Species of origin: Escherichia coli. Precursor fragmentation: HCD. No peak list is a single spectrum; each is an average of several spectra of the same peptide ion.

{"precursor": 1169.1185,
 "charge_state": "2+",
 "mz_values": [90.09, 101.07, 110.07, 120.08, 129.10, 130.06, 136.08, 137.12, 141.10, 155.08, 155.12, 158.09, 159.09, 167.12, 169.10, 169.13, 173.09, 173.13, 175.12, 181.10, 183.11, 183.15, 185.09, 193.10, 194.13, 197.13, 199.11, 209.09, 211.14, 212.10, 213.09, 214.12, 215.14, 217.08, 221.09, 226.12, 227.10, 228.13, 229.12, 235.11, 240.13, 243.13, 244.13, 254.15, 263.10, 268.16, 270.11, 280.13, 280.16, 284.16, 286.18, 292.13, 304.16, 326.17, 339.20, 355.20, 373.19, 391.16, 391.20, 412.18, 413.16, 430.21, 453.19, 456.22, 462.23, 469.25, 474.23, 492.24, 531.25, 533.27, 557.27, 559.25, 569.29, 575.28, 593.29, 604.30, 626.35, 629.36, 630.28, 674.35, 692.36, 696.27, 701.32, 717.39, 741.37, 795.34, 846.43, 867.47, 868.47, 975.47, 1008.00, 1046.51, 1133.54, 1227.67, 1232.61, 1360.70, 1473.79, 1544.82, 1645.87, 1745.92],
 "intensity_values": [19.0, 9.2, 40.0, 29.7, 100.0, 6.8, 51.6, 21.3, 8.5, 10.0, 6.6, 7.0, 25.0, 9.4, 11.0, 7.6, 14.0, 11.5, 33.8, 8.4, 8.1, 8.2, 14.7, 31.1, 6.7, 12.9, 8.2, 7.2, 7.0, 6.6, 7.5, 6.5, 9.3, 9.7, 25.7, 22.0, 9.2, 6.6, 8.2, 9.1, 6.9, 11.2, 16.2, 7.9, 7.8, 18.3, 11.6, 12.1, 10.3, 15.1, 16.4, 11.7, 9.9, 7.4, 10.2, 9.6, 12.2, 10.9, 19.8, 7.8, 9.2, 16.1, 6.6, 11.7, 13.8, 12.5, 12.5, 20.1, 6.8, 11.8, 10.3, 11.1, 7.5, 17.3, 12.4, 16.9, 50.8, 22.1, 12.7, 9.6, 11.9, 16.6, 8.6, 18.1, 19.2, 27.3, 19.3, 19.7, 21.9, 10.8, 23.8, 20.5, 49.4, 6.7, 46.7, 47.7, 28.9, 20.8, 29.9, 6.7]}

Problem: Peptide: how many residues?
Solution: It contains 22 residues.

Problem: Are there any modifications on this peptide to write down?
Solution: No, nothing to report.

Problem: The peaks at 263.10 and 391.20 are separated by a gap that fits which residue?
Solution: The step is 128.10; lysine (K) has residue mass 128.09 and matches it.

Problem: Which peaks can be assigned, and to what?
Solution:
- 175.12: y1+ +R
- 304.16: y2+ +E
- 462.23: y4+ +AS
- 533.27: y5+ +A
- 604.30: y6+ +A
- 717.39: y7+ +I
- 846.43: y8+ +E
- 975.47: y9+ +E
- 1046.51: y10+ +A
- 1133.54: y11+ +S
- 1232.61: y12+ +V
- 1360.70: y13+ +K
- 1473.79: y14+ +L
- 1544.82: y15+ +A
- 1645.87: y16+ +T
- 263.10: b2+ +FD
- 391.20: b3+ +K
- 492.24: b4+ +T
- 593.29: b5+ +T
- 692.36: b6+ +V
- 867.47: b16++
- 158.09: y1-NH3+
- 373.19: b3-H2O+
- 474.23: b4-H2O+
- 575.28: b5-H2O+
- 674.35: b6-H2O+
- 235.11: a2+
- 214.12: int(AAA)
- 268.16: int(TAL-H2O)
- 286.18: int(TAL)
- 120.08: immonium F

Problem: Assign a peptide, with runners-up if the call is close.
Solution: {"FDKTTVTALKVSAEEIAAASER": "near certain, 99%"}